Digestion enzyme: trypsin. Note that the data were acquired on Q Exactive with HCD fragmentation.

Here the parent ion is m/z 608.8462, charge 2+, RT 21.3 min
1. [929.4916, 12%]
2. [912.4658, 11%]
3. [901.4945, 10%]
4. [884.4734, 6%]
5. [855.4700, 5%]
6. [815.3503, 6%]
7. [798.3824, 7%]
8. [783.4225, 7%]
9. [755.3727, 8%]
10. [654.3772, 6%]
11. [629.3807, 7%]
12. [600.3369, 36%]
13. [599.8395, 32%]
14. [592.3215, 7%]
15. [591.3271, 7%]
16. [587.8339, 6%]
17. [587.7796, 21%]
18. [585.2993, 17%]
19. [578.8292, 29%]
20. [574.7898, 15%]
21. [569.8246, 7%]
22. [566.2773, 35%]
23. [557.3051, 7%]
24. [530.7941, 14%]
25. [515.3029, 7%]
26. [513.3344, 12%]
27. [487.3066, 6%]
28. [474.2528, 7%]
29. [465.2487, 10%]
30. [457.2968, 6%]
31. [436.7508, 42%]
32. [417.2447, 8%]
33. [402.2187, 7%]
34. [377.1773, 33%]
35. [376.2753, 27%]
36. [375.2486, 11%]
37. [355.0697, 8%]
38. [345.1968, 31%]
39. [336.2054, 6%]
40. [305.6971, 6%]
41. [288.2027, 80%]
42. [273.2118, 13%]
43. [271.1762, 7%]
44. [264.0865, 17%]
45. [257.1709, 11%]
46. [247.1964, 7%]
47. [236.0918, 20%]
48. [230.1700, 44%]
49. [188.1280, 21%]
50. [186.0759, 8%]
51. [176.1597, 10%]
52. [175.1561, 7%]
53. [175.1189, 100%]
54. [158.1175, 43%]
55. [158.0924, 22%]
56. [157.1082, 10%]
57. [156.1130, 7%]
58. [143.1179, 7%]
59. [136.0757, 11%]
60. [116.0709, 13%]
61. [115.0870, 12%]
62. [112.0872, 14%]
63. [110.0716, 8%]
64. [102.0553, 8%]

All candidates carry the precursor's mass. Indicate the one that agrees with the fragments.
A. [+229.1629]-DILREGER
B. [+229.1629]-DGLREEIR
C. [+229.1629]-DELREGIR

B, sequence [+229.1629]-DGLREEIR. Matched fragment ions of the b and y series: 3 for A, 10 for B and 6 for C.

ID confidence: 0.99
Assigned peaks: 102.0553 (Imm-E), 112.0872 (Imm-R-NH3), 157.1082 (y1-H2O), 158.0924 (y1-NH3), 175.1189 (y1), 230.1700 (tag ion), 271.1762 (y2-NH3), 288.2027 (y2), 336.2054 (b4²⁺), 345.1968 (b1), 402.2187 (b2), 417.2447 (y3), 436.7508 (y7²⁺), 465.2487 (b6²⁺), 487.3066 (a3), 515.3029 (b3), 599.8395 (parent-H2O²⁺), 600.3369 (parent-NH3²⁺), 654.3772 (b4-NH3), 783.4225 (b5-NH3), 855.4700 (y7-NH3), 901.4945 (a6), 912.4658 (b6-NH3), 929.4916 (b6)